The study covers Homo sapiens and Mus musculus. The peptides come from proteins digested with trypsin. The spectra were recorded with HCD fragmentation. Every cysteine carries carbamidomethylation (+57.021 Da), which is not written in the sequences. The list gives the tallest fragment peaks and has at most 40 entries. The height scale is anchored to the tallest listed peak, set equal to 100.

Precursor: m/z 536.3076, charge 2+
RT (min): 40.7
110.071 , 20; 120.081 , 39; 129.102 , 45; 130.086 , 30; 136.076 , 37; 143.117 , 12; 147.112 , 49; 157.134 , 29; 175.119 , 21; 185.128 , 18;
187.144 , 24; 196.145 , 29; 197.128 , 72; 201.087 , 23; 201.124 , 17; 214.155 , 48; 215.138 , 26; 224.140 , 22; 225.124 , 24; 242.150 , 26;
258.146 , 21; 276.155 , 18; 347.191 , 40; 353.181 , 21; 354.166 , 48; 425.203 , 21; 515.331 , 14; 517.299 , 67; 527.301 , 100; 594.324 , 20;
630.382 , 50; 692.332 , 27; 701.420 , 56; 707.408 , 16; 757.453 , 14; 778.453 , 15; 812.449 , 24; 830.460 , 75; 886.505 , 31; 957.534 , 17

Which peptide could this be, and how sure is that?
1. QLEALGLAEK (high)

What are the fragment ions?
129.10 [y1-H2O], 130.09 [y1-NH3], 147.11 [y1], 157.13 [int(AL-CO)], 185.13 [int(AL)], 201.09 [int(EA)], 214.16 [a2], 224.14 [b2-H2O], 225.12 [b2-NH3], 242.15 [b2], 258.15 [y2-H2O], 276.16 [y2], 347.19 [y3], 353.18 [b3-H2O], 354.17 [b3-NH3], 425.20 [b4-NH3], 517.30 [y5], 527.30 [precursor-H2O 2+], 594.32 [b6-H2O], 630.38 [y6], 701.42 [y7], 707.41 [b7-H2O], 778.45 [b8-H2O], 812.45 [y8-H2O], 830.46 [y8]

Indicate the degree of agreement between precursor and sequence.
The computed m/z is 536.3059; the error is therefore +3.2 ppm.

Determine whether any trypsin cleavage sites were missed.
Zero missed sites.

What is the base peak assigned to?
The ion precursor-H2O 2+ gives the peak at m/z 527.301; it corresponds to the whole peptide after loss of water.